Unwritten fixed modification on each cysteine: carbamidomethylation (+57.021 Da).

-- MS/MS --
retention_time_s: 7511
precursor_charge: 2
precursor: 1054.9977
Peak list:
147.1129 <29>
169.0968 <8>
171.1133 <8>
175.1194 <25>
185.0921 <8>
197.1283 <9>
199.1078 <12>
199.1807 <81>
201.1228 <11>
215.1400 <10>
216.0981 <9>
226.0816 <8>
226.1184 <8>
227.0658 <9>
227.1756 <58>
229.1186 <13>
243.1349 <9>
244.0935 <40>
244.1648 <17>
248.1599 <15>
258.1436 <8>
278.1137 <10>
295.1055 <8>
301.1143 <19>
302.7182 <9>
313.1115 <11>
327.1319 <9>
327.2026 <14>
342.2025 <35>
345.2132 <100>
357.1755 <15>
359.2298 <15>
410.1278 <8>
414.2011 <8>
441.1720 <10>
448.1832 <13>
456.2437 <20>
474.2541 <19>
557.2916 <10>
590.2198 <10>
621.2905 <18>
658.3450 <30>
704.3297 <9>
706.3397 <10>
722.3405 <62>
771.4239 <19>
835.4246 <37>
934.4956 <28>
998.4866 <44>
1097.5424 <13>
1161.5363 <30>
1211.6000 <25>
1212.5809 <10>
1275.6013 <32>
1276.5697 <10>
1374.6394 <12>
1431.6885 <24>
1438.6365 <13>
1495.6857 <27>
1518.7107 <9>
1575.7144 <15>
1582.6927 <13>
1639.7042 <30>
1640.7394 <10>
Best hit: LLDQGSGYNYYITM(+15.99)EPTK 99%
Modifications: oxidation on M14
Elemental formula: C94H141N21O32S
Calculated mass: 2107.9772 Da
Precursor error: +1.7 ppm
Labelled peaks: y1 at 147.1129; int(PT-CO) at 171.1133; int(IT-H2O) at 197.1283; int(PT) at 199.1078; a2 at 199.1807; int(LD-CO) at 201.1228; int(IT) at 215.1400; int(DQ-CO) at 216.0981; b2 at 227.1756; int(LD) at 229.1186; int(DQ) at 244.0935; y2 at 248.1599; int(YN) at 278.1137; int(DQG) at 301.1143; int(YY) at 327.1319; y3-H2O at 327.2026; b3 at 342.2025; y3 at 345.2132; int(LDQ) at 357.1755; int(LDQG) at 414.2011; y4-H2O at 456.2437; y4 at 474.2541; y5-CH4SO at 557.2916; y5 at 621.2905; y6-CH4SO at 658.3450; y6-H2O at 704.3297; y6 at 722.3405; y7-CH4SO at 771.4239; y7 at 835.4246; y8 at 998.4866; y9 at 1161.5363; y10-CH4SO at 1211.6000; y10 at 1275.6013; y12-CH4SO at 1431.6885; y11 at 1438.6365; y12 at 1495.6857; y13-CH4SO at 1518.7107; y13 at 1582.6927

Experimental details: Organisms in this study: Caenorhabditis elegans and Homo sapiens. Proteolysis was carried out with trypsin. Spectra from Q Exactive HF, fragmentation method HCD.